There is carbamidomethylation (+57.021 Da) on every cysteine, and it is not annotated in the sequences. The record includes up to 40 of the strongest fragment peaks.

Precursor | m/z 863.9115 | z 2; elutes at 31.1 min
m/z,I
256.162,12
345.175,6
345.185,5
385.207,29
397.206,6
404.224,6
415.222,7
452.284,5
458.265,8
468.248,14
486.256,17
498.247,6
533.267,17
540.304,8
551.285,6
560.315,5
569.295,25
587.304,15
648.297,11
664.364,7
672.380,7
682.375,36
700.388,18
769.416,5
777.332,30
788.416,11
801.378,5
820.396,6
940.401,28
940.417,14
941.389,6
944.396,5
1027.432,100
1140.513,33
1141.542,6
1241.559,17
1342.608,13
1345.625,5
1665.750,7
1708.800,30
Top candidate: AAIETTLSYEDETAGR - 99%
Error: +1.6 ppm
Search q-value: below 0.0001
Protein match: Magnesium transporter MgtE (CCNA_02256, A0A0H3CA80)
Precursor neutral mass: 1725.808 Da
Peak labels:
| m/z | ion |
|---|---|
| 404.22 | y4 |
| 533.27 | y5 |
| 648.30 | y6 |
| 777.33 | y7 |
| 940.40 | y8 |
| 1027.43 | y9 |
| 1140.51 | y10 |
| 1241.56 | y11 |
| 1342.61 | y12 |
| 256.16 | b3 |
| 385.21 | b4 |
| 486.26 | b5 |
| 587.30 | b6 |
| 700.39 | b7 |
| 468.25 | b5-H2O |
| 569.30 | b6-H2O |
| 682.38 | b7-H2O |
| 769.42 | b8-H2O |

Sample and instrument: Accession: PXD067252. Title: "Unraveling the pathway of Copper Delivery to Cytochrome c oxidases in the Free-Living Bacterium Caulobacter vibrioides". Species sampled: Caulobacter vibrioides NA1000. Sample details: strain: NA1000; material: whole cells. Proteolysis: trypsin. Note that the instrument was timsTOF Pro.